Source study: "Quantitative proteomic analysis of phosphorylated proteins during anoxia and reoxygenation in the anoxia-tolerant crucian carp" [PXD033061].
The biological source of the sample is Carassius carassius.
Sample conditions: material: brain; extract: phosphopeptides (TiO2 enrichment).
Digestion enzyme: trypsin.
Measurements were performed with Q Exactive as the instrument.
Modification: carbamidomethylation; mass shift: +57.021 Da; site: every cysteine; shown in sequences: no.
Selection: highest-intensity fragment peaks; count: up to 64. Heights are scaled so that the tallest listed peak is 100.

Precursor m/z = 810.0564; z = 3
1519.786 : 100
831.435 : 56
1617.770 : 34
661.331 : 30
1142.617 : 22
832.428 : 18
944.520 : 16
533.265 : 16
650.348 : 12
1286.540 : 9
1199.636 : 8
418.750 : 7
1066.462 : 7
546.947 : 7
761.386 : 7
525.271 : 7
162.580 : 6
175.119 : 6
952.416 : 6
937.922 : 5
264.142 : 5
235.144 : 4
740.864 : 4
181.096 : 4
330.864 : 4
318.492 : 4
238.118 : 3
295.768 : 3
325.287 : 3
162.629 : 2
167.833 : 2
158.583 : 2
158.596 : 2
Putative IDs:
1) GGVGEYKM(ox)GGNYGPTIAVQSEAAR [fairly high, 90%]
Chemical formula: C103H162N30O36S; Calculated monoisotopic mass: 2427.1489 Da; Matched intensity: 42%; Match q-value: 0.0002; Protein: Branched-chain-amino-acid aminotransferase (LOC113046709, A0A6P6JWF9); Precursor neutral mass: 2427.147 Da
Peak identities:
175.119 y_1
533.265 y_5
661.331 y_6
831.435 y_8
944.520 y_9
952.416 b_10
1066.462 b_11
1142.617 y_11
1199.636 y_12
1286.540 b_13